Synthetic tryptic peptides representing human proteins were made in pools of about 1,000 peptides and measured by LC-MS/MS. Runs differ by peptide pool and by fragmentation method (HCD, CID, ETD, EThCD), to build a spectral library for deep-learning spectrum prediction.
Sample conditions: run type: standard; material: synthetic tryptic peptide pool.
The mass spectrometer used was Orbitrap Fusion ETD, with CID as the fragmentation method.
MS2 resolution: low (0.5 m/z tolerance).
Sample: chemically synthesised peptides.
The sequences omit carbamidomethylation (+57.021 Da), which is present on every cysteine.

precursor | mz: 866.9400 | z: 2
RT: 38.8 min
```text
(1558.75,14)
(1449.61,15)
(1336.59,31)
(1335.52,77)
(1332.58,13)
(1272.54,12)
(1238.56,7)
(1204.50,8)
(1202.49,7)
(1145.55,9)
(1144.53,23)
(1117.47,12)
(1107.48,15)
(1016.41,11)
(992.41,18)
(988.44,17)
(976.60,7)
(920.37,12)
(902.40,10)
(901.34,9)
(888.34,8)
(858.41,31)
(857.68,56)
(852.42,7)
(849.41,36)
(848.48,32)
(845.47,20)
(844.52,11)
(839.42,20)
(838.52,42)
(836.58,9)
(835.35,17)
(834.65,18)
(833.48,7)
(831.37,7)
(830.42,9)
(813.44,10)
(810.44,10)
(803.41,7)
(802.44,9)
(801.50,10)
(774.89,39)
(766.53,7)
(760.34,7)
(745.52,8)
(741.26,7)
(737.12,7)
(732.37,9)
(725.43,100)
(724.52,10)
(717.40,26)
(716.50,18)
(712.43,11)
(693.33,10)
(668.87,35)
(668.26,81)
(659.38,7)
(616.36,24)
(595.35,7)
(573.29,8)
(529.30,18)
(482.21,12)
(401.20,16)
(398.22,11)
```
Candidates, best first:
1) AIVNPMDM[Oxidation]QTSGALLR - 99%
Elemental formula: C72H125N21O24S2
Monoisotopic mass: 1731.8648 Da
Explained intensity: 55%
Bonds covered: 12 of 15
Order not shown by the fragments: A1-I2, G12-A13
Assigned peaks:
```text
(1558.75,14) "b15"
(1449.61,15) "y13"
(1336.59,31) "y12 iso1"
(1335.52,77) "y12"
(1332.58,13) "b13"
(1272.54,12) "?"
(1238.56,7) "y11"
(1204.50,8) "b11"
(1202.49,7) "?"
(1145.55,9) "?"
(1144.53,23) "?"
(1117.47,12) "b10"
(1107.48,15) "y10"
(1016.41,11) "b9"
(992.41,18) "y9"
(988.44,17) "a9"
(976.60,7) "?"
(920.37,12) "?"
(902.40,10) "?"
(901.34,9) "?"
(888.34,8) "b8"
(858.41,31) "?"
(857.68,56) "prec-H2O²⁺"
(852.42,7) "?"
(849.41,36) "?"
(848.48,32) "?"
(845.47,20) "y8"
(844.52,11) "?"
(839.42,20) "?"
(838.52,42) "?"
(836.58,9) "?"
(835.35,17) "?"
(834.65,18) "?"
(833.48,7) "?"
(831.37,7) "?"
(830.42,9) "?"
(813.44,10) "?"
(810.44,10) "?"
(803.41,7) "?"
(802.44,9) "?"
(801.50,10) "?"
(774.89,39) "y14²⁺"
(766.53,7) "?"
(760.34,7) "?"
(745.52,8) "?"
(741.26,7) "b7"
(737.12,7) "?"
(732.37,9) "?"
(725.43,100) "y13²⁺"
(724.52,10) "?"
(717.40,26) "y7"
(716.50,18) "?"
(712.43,11) "?"
(693.33,10) "?"
(668.87,35) "?"
(668.26,81) "y12²⁺"
(659.38,7) "y12-H2O²⁺"
(616.36,24) "y6"
(595.35,7) "?"
(573.29,8) "?"
(529.30,18) "y5"
(482.21,12) "?"
(401.20,16) "y3"
(398.22,11) "b4"
```